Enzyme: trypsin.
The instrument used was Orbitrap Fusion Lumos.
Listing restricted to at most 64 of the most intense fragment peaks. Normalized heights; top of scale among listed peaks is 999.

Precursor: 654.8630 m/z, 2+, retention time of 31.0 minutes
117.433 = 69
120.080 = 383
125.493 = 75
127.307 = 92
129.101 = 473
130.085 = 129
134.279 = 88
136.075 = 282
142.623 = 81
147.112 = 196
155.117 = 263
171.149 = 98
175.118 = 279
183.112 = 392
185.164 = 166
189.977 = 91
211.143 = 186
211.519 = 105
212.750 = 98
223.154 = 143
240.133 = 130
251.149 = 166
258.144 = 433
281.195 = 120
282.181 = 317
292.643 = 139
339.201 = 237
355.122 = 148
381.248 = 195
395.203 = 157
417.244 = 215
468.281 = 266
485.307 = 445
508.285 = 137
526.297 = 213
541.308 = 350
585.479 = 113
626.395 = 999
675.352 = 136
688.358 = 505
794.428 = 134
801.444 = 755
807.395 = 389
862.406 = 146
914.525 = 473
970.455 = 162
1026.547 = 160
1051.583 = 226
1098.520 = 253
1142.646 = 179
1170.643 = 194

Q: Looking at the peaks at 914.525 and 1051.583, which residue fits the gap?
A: The gap is 137.058, which matches histidine (H), residue mass 137.059.

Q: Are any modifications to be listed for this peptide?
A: Nope.

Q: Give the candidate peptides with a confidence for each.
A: GTVHLIGVDIER (high, 99%)

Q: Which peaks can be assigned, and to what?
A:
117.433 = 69 [n/a]
120.080 = 383 [n/a]
125.493 = 75 [n/a]
127.307 = 92 [n/a]
129.101 = 473 [n/a]
130.085 = 129 [n/a]
134.279 = 88 [n/a]
136.075 = 282 [n/a]
142.623 = 81 [n/a]
147.112 = 196 [n/a]
155.117 = 263 [n/a]
171.149 = 98 [n/a]
175.118 = 279 [y(1)]
183.112 = 392 [n/a]
185.164 = 166 [n/a]
189.977 = 91 [n/a]
211.143 = 186 [n/a]
211.519 = 105 [n/a]
212.750 = 98 [n/a]
223.154 = 143 [n/a]
240.133 = 130 [b(3)-18]
251.149 = 166 [n/a]
258.144 = 433 [b(3)]
281.195 = 120 [n/a]
282.181 = 317 [n/a]
292.643 = 139 [n/a]
339.201 = 237 [n/a]
355.122 = 148 [n/a]
381.248 = 195 [n/a]
395.203 = 157 [b(4)]
417.244 = 215 [y(3)]
468.281 = 266 [n/a]
485.307 = 445 [n/a]
508.285 = 137 [b(5)]
526.297 = 213 [y(9)^2]
541.308 = 350 [n/a]
585.479 = 113 [n/a]
626.395 = 999 [n/a]
675.352 = 136 [n/a]
688.358 = 505 [y(6)]
794.428 = 134 [n/a]
801.444 = 755 [y(7)]
807.395 = 389 [n/a]
862.406 = 146 [n/a]
914.525 = 473 [y(8)]
970.455 = 162 [n/a]
1026.547 = 160 [n/a]
1051.583 = 226 [y(9)]
1098.520 = 253 [n/a]
1142.646 = 179 [n/a]
1170.643 = 194 [n/a]

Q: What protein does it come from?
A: SAM-dependent chlorinase/fluorinase (Fjoh_2724, A5FGD0), residues 63 to 74.

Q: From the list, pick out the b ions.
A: b3, b4 and b5.